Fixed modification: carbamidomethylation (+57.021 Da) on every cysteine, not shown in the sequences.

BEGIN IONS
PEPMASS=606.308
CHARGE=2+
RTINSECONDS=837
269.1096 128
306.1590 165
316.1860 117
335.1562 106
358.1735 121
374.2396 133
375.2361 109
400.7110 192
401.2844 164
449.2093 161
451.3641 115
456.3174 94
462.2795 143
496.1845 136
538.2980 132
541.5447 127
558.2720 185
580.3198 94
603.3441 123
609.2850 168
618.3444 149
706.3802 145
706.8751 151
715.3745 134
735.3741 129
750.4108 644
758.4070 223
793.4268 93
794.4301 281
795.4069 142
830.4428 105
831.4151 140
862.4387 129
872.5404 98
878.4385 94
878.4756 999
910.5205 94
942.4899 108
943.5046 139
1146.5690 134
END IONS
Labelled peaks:
| m/z | ion |
|---|---|
| 878.48 | y7 |
| 750.41 | y6 |
| 609.29 | b4 |
| 306.16 | a2 |
| 603.34 | y5 |
| 375.24 | y3 |
Hits:
1. FWQFVETVR (prob. 0.95)
Modifications: none
Explained intensity: 32%
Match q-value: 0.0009
Neutral mass: 1210.601 Da

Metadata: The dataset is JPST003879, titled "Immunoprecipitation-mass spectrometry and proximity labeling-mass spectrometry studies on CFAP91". Organism: Mus musculus. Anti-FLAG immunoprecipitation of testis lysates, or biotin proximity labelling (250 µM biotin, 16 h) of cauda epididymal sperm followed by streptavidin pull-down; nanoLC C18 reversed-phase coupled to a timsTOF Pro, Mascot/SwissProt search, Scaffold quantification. Recorded for this sample: method: nanoLC-MS/MS, timsTOF Pro. Digested with trypsin.